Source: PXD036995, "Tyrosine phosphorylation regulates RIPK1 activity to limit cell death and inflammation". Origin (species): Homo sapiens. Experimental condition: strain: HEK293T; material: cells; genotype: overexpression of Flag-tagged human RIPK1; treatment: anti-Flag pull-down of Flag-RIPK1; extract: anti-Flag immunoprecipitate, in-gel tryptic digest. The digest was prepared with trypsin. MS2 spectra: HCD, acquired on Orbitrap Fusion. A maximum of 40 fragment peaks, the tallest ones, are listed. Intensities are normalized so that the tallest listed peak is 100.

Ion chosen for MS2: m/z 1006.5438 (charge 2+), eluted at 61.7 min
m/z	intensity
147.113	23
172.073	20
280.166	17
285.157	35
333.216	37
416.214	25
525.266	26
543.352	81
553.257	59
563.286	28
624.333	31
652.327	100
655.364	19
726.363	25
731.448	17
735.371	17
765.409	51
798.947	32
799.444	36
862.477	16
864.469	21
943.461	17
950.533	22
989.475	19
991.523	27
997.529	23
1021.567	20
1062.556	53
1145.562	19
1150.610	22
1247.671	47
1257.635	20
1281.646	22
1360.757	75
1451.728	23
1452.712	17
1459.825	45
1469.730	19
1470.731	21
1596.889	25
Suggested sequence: GNLMHVLK[Carbamidomethyl]AEMSTPLSVK
P(correct): 90%
Matched intensity: 85%
Source protein: Receptor-interacting serine/threonine-protein kinase 1 (RIPK1, Q13546)
Location: 98-115
Taxon: Homo sapiens
Neutral mass: 2011.073 Da
Residues whose order the peaks leave open: G1-N2, S12-T13, P14-L15, S16-V17
Peak identities:
mz,ion
147.113,y1+
172.073,b2+
285.157,b3+
333.216,y3+
525.266,a5+
543.352,y5+
553.257,b5+
624.333,y11++
652.327,b6+
726.363,b13-H2O++
735.371,b13++
765.409,b7+
798.947,y14++
799.444,y14++ 13C
862.477,y8+
864.469,y15++
950.533,b8+
991.523,y9+
997.529,prec-H2O++
1021.567,b9+
1062.556,y10+
1150.610,b10+
1247.671,y11+
1281.646,b11+
1360.757,y12+
1451.728,b13-H2O+
1452.712,b13-NH3+
1459.825,y13+
1469.730,b13+
1470.731,b13+ 13C
1596.889,y14+